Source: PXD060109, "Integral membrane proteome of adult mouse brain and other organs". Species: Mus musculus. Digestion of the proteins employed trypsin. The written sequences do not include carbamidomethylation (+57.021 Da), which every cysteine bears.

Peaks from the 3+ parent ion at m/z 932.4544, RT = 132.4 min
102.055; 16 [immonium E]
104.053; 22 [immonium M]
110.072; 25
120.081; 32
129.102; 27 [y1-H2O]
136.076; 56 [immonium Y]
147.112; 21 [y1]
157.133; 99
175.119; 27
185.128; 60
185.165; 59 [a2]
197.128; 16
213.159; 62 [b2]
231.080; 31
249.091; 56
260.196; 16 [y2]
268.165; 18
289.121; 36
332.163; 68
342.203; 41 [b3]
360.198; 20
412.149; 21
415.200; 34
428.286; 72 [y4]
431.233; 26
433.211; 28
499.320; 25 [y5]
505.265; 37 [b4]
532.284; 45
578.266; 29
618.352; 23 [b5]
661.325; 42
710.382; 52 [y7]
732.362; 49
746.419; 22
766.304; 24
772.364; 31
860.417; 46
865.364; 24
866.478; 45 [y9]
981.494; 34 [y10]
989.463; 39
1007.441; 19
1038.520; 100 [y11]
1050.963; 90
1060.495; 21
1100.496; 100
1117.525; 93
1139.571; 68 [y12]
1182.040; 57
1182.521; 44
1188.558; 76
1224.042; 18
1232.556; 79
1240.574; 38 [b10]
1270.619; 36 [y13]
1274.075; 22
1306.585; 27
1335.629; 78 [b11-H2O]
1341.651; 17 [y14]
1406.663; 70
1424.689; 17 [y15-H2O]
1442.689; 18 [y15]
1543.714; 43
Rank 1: IVEYLQSYDEITAMTGDGVND[Dehydrated]APALK [fairly high]
Modified residues: dehydration on D21 | Chemical formula: C123H191N29O43S | Precursor mass error: +1.5 ppm | Matched intensity: 36% | Bonds covered: 17 of 25 | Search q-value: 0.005 | Protein match: Sarcoplasmic/endoplasmic reticulum calcium ATPase 1 (Atp2a1, Q8R429) | Position in protein: 687-712 | Taxon: Mus musculus | Precursor neutral mass: 2794.341 Da